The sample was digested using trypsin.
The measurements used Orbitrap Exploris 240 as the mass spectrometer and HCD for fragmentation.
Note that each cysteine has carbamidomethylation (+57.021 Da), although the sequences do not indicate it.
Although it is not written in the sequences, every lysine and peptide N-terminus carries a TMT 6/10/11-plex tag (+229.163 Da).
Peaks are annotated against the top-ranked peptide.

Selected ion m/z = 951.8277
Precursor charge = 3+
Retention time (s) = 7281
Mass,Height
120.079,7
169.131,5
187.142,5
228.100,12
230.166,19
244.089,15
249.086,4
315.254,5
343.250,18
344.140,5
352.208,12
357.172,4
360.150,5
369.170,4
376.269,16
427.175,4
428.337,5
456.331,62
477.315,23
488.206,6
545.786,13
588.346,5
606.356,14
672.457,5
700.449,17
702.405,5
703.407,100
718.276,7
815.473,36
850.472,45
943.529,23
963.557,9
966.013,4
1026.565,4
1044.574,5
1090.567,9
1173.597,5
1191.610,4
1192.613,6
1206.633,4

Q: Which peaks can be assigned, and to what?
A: [(120.079, "F immonium"), (230.166, "tag ion"), (244.089, "int(DQ)"), (249.086, "int(M[Oxidation]T)"), (315.254, "a1"), (343.250, "b1"), (344.140, "int(IDD)"), (352.208, "y4++"), (357.172, "int(LNE)"), (360.150, "int(PFD)"), (376.269, "y1"), (428.337, "a2"), (456.331, "b2"), (477.315, "y2"), (488.206, "int(PFDQ)"), (588.346, "y3-H2O"), (606.356, "y3"), (672.457, "a4"), (700.449, "b4"), (703.407, "y4"), (815.473, "b5"), (850.472, "y5"), (943.529, "b6"), (963.557, "y6"), (1026.565, "b7-CH4SO"), (1090.567, "b7"), (1173.597, "b8-H2O"), (1191.610, "b8"), (1192.613, "b8 M+1"), (1206.633, "y8")]

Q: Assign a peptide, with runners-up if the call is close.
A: IIPFDQM[Oxidation]TIDDLNEIFPETK
Probability: 99%

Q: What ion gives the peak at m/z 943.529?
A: m/z 943.529 is due to b6, that is, the first 6 residues (IIPFDQ), charge 1+.

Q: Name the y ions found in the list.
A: y1, y2, y3, y4, y5, y6 and y8.

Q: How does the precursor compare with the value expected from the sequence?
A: The theoretical m/z is 951.8381, which gives an error of -10.9 ppm.

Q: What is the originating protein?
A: ATP synthase peripheral stalk subunit d, mitochondrial (Atp5pd, Q9DCX2), residues 125 to 144.